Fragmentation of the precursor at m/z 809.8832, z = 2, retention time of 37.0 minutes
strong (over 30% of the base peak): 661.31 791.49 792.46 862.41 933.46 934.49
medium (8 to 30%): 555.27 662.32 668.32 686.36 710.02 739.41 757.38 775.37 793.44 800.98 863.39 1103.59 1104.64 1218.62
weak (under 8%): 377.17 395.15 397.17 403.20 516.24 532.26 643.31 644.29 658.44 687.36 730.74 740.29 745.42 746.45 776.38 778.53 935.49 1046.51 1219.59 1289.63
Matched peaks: y(3) at 403.20, b(5) at 516.24, y(4) at 532.26, b(6)-H2O at 555.27, y(5)-H2O at 643.31, a(7) at 658.44, y(5) at 661.31, y(5) iso1 at 662.32, b(7)-H2O at 668.32, b(7) at 686.36, b(7) iso1 at 687.36, y(13) 2+ at 710.02, b(8)-H2O at 739.41, b(8) at 757.38, y(6) at 775.37, y(6) iso1 at 776.38, parent-H2O 2+ at 800.98, y(7) at 862.41, y(7) iso1 at 863.39, y(8) at 933.46, y(8) iso1 at 934.49, y(9) at 1046.51, y(10) at 1103.59, y(10) iso1 at 1104.64, y(11) at 1218.62, y(11) iso1 at 1219.59, y(12) at 1289.63
ID: LSEADGIASNEEEVR
Chance of being right: 0.99
Runners-up: none close
PTMs: none | Chemical formula: C65H107N19O29 | Precursor error: +2.2 ppm | Intensity explained: 76% | Protein: Aminopeptidase, M42 family (CD630_34460, Q180U3) | Protein positions: 9-23 | Protein's organism: Clostridioides difficile | Precursor neutral mass: 1617.752 Da | Stretches of unproven order: L1-S2, E13-R15

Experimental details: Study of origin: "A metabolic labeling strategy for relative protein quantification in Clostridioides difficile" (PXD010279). Species sampled: Clostridioides difficile 630. Sample conditions: strain: 630Δerm; material: cells; extract: cytosolic protein fraction; medium: brain heart infusion (BHI) complex medium; time: late exponential phase; internal standard: 15N-labelled cells grown on 15N-CDCM. Digestion was done with trypsin. Instrument: LTQ Orbitrap Velos; fragmentation: CID. Expect fragment mass errors of up to 0.5 m/z.